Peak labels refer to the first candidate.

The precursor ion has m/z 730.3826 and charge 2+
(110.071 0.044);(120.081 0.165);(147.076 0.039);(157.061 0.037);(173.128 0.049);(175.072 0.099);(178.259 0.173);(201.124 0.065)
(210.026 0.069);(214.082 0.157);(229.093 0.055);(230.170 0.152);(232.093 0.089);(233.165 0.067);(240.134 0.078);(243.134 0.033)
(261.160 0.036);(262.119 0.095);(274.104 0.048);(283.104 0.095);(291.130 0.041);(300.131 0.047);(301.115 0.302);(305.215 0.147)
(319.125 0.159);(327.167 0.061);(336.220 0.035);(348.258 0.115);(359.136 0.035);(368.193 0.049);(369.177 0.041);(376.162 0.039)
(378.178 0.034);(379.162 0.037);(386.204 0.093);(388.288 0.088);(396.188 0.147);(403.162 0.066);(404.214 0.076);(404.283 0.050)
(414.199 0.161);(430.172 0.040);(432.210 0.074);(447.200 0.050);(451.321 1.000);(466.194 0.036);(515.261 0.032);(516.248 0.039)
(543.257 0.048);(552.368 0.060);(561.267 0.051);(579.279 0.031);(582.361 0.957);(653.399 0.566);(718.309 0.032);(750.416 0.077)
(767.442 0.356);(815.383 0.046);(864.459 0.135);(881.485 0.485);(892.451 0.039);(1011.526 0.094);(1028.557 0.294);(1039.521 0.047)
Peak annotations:
ion	m/z
y1	451.321
y2	582.361
y3	653.399
y4	767.442
y5	881.485
y6	1028.557
b2	175.072
b3	232.093
b4	319.125
b5	432.210
b6	579.279
y4-NH3	750.416
y5-NH3	864.459
y6-NH3	1011.526
b2-H2O	157.061
b3-H2O	214.082
b4-H2O	301.115
b5-H2O	414.199
b6-H2O	561.267
a2	147.076
a4	291.130
a5	404.214
int. SL-CO	173.128
int. SL	201.124
int. NN	229.093
int. LF-CO	233.165
int. LF	261.160
int. FN	262.119
int. NNA	300.131
int. FNN	376.162
int. FNNA	447.200
immonium F	120.081
intact tag	305.215
Candidates, best first:
1. SSGSLFNNAMK[+304.2071] (confidence 99%)
Formula: C56[13C]7H103N15[15N]2O20S | Mass error: +3.1 ppm | Explained intensity: 76% | Bond coverage: 9 of 10 | Observed mass: 1458.751 Da | Order not fixed by the main ion series: none

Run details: Material from Mus musculus was analysed. Sample conditions: material: heart. Protease used: trypsin. Fragment spectra were generated by HCD and measured on Orbitrap Fusion Lumos.